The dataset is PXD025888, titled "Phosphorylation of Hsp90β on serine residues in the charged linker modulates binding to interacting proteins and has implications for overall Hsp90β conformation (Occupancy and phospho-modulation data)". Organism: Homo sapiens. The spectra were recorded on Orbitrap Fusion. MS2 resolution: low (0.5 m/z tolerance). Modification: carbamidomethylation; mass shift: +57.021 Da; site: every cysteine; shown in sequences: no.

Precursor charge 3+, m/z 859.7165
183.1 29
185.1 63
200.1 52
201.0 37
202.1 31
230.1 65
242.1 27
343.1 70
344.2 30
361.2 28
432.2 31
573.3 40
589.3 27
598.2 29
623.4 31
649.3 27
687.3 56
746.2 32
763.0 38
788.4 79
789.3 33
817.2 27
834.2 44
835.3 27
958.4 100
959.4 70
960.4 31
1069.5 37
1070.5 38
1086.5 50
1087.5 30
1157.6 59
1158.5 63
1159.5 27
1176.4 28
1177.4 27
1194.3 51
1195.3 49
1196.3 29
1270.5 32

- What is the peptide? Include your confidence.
  1. NDDDSSEAMNDILAQVATNTETSK[Label:13C(6)15N(2)] [0.99]

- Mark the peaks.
  y9 = 958.4; y7 = 788.4; y3 = 343.1; y9 isotope = 959.4; b2 = 230.1; y11 = 1157.6; y6 = 687.3; b11 = 1194.3; y10 = 1086.5; b8 = 834.2; y5 = 573.3; y7 isotope = 789.3; y12 = 1270.5; b14²⁺ or b7-NH3 = 746.2; y10 isotope = 1087.5; b11-H2O = 1176.4; b8-NH3 = 817.2; b8 isotope = 835.3; y2 = 242.1